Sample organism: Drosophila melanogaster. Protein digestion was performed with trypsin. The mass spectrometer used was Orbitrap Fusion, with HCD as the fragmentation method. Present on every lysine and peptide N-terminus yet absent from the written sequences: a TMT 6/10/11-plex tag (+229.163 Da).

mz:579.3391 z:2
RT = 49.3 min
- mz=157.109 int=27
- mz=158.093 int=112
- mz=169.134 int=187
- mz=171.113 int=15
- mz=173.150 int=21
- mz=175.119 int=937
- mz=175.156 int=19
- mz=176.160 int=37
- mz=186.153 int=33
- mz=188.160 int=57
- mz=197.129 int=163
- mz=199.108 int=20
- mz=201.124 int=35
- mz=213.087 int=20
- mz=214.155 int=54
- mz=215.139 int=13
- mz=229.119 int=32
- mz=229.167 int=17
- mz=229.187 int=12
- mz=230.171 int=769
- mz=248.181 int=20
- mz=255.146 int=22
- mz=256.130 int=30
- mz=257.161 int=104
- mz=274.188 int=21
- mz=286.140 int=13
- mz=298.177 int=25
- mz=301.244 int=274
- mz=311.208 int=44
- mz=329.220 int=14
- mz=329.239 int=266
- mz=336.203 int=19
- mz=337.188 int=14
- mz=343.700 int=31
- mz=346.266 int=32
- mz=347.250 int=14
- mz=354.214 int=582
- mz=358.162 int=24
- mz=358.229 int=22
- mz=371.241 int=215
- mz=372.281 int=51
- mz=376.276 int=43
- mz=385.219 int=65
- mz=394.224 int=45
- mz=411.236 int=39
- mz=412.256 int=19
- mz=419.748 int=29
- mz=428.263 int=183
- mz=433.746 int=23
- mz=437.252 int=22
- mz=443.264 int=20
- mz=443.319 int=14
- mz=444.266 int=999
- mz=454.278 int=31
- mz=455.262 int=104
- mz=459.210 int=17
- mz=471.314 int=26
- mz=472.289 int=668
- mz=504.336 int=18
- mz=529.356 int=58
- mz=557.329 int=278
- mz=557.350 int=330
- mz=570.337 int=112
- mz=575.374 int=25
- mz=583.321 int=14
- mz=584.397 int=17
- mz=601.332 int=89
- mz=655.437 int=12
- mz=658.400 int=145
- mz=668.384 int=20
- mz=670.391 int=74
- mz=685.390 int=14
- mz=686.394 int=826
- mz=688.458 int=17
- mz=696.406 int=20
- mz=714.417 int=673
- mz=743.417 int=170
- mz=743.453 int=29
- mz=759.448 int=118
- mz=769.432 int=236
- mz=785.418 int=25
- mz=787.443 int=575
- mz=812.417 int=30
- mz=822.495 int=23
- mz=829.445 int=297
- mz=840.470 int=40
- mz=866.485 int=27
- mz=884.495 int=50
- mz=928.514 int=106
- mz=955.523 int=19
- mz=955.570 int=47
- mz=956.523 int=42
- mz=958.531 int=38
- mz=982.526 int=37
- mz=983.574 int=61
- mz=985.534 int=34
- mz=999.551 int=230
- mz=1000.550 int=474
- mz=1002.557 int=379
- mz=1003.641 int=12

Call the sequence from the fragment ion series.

The precursor m/z of 579.3391 at charge 2+ translates to a neutral mass of 1156.664 Da.

Series: y; read from: C-terminus; start: water plus a proton (19.018):
y1 175.119: +156.101 = R
y2 274.188: +99.069 = V
y3 371.241: +97.053 = P
y4 472.289: +101.048 = T
y5 601.332: +129.043 = E
y6 714.417: +113.085 = L/I
y7 829.445: +115.028 = D
Step from the final y ion to the whole peptide (MH+): 328.23 = V with the terminal +229.16

Series: b; read from: N-terminus; start: a proton (1.007):
b1 329.239: +328.232 = V with the terminal +229.16
b2 444.266: +115.027 = D
b3 557.350: +113.084 = L/I
b4 686.394: +129.044 = E
b5 787.443: +101.049 = T
b6 884.495: +97.052 = P
Interval from the last b ion to the full peptide (MH+ less H2O): 255.17 = tentatively R + V, order unknown

Sequence matched: VDIETPVR (theoretical mass 1156.665 Da). The masses do not tell L from I, so that choice is not read from the ladders.

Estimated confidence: secure
Peak identities: 157.11 [y1-H2O], 158.09 [y1-NH3], 169.13 [int PV-CO], 171.11 [int TP-CO], 175.12 [y1], 197.13 [int PV], 199.11 [int TP], 201.12 [int DI-CO], 229.12 [int DI], 230.17 [tag ion], 257.16 [y2-NH3], 274.19 [y2], 298.18 [int TPV], 301.24 [a1], 329.24 [b1], 354.21 [y3-NH3], 358.16 [int DIE], 371.24 [y3], 444.27 [b2], 454.28 [y4-H2O], 455.26 [y4-NH3], 459.21 [int DIET], 472.29 [y4], 529.36 [a3], 557.35 [b3], 570.34 [prec-H2O++], 583.32 [y5-H2O], 601.33 [y5], 658.40 [a4], 668.38 [b4-H2O], 686.39 [b4], 696.41 [y6-H2O], 714.42 [y6], 759.45 [a5], 769.43 [b5-H2O], 787.44 [b5], 812.42 [y7-NH3], 829.45 [y7], 866.49 [b6-H2O], 884.50 [b6]